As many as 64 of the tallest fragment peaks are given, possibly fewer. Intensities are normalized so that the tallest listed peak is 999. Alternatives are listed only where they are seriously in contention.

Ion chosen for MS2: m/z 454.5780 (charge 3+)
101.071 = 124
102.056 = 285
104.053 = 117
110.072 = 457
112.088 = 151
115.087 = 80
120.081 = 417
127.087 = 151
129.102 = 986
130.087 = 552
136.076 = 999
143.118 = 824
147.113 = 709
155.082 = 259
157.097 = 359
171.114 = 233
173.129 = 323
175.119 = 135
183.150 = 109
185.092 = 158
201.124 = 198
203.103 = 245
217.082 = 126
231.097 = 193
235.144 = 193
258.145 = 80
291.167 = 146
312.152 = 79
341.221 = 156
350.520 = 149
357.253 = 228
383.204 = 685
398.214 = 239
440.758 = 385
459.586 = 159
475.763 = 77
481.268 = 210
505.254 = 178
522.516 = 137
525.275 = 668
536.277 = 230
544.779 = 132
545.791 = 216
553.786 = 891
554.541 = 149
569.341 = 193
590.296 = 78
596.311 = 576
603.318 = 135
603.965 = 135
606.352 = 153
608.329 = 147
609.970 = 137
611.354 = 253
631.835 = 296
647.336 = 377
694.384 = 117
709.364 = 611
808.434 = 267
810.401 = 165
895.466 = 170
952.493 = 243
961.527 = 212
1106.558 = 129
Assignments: imm(R-NH3) 112.09; a2 129.10; y1-NH3 130.09; y1 147.11; b2 157.10; y10 2+ 525.28; b7-H2O 536.28; y11-H2O 2+ 544.78; y11 2+ 553.79; y12 2+ 603.32; y5 606.35; y13 2+ 631.84; y6 709.36; y7 808.43; y8 895.47; y9 952.49; y11 1106.56
Sequences that fit:
1. VGVGPGSVCTTRTK (99%)
Calculated mass: 1360.7133 Da | Share of listed intensity explained: 37% | Bond coverage: 10 of 13 | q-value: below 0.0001 | Organism: Mus musculus | Precursor neutral mass: 1360.712 Da | Order not shown by the fragments: T10-T13

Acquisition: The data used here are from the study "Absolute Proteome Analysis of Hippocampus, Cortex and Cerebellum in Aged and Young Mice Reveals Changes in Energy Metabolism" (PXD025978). Organism: Mus musculus. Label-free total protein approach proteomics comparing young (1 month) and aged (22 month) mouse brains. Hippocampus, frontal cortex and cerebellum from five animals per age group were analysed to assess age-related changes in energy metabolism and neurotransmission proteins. Sample details: strain: C57BL/10J; extract: SDS lysate, MED FASP LysC and trypsin digest. Protein digestion was performed with trypsin. The spectra come from Q Exactive HF, and fragmentation was by HCD.